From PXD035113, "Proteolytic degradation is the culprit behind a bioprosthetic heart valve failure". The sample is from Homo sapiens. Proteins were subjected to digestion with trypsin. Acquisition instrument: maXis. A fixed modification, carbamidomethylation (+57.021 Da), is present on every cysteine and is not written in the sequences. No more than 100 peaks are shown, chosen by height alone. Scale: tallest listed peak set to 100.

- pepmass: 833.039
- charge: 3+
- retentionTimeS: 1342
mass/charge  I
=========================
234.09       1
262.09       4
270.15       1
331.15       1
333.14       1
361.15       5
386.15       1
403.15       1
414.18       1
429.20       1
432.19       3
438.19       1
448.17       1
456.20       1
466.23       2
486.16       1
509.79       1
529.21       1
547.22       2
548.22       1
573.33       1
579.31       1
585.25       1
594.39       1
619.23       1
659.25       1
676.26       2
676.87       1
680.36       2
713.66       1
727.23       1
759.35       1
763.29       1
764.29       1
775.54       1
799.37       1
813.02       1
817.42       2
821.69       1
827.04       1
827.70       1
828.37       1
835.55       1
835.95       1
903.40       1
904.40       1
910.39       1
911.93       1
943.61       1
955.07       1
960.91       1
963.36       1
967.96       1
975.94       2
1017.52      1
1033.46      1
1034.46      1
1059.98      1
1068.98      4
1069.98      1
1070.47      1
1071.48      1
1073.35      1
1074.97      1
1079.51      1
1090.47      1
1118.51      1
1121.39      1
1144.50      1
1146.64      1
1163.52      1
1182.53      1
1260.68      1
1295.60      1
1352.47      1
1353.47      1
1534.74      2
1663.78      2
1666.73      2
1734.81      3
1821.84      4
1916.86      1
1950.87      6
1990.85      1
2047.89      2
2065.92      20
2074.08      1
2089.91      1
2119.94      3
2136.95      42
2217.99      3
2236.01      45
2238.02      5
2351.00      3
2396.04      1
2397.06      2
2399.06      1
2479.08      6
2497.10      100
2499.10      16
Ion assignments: 234.09 a2, 262.09 b2, 361.15 b3, 414.18 b4-H2O, 432.19 b4, 466.23 y4, 529.21 b5-H2O, 547.22 b5, 548.22 b5 isotope, 579.31 y5, 676.26 b6, 680.36 y6, 759.35 y13-NH3++, 763.29 b7, 764.29 b7 isotope, 817.42 y7, 827.04 precursor-H2O+++, 975.94 y17++, 1033.46 y18++, 1059.98 y19-H2O++, 1068.98 y19++, 1118.51 y20++, 1352.47 b12, 1353.47 b12 isotope, 1534.74 y13, 1663.78 y14, 1734.81 y15, 1821.84 y16, 1950.87 y17, 2047.89 y18-H2O, 2065.92 y18, 2119.94 y19-NH3, 2136.95 y19, 2236.01 y20, 2351.00 b21, 2396.04 y21, 2497.10 precursor
ID: TCVADESAENCDKSLHTLFGDK, probability 99%
Mods: only the fixed ones; Share of listed intensity explained: 82%; Bonds covered: 15 of 21; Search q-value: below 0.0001; Species: Homo sapiens; Precursor neutral mass: 2496.095 Da; Order taken from the database: N10-D12, K13-L15, F19-D21